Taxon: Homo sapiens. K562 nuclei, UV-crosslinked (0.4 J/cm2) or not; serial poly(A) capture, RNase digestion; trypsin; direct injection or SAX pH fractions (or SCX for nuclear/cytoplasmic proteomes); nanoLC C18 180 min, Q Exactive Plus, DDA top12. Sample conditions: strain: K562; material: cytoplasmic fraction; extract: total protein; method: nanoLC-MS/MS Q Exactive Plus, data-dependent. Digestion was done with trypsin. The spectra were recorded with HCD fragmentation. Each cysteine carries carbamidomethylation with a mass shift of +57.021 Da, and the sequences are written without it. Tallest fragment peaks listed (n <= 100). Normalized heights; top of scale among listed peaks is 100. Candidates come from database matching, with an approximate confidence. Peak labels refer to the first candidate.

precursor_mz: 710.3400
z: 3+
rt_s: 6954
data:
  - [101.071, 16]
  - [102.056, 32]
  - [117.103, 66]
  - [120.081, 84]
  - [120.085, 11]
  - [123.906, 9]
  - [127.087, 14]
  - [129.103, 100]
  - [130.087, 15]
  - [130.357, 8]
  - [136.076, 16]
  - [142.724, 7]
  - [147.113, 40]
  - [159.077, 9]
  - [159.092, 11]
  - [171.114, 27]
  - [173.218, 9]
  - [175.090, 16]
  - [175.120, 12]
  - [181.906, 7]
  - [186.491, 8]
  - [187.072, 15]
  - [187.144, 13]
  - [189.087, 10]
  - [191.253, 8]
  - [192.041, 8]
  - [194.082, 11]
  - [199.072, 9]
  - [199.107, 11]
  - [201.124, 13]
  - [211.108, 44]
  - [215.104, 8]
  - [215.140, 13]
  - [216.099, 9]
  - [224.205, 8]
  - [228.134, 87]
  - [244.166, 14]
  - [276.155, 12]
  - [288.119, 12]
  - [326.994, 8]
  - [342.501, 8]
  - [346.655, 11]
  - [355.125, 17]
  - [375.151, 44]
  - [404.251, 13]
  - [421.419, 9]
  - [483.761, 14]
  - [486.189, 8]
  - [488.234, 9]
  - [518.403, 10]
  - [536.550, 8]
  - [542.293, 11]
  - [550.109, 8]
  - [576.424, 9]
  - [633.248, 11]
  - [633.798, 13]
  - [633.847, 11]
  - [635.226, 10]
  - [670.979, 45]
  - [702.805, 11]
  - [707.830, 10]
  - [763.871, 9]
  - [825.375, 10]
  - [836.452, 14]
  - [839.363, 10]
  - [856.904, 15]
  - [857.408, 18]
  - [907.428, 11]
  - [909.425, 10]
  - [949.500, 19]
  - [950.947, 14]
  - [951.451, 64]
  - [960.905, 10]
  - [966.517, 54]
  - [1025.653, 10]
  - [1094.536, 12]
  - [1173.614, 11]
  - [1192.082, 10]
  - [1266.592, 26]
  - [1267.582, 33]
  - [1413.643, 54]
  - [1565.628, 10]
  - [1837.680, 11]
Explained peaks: y1 (147.113), y2 (276.155), y3 (404.251), y7 (836.452), y9 (1094.536), y11 (1266.592), y11++ (633.798), y12 (1413.643), y13++ (763.871), y15++ (856.904), y16++ (907.428), y17++ (950.947), b2 (228.134), y1-H2O (129.103), y1-NH3 (130.087), b2-NH3 (211.108), internal-TAD (288.119), internal-STAD (375.151), immonium Q (101.071), immonium E (102.056), immonium F (120.081), y15++ 13C (857.408), y17++ 13C (951.451)
Plausible peptides: {"VQSTADIFGDEEGDLFKEK via the M+1 peak": 0.90}
Chemical formula: C93H142N22O35 | Precursor neutral mass: 2127.998 Da (M+1 peak) | Residues whose order the peaks leave open: V1-Q2, A5-D6, G9-D10, G13-F16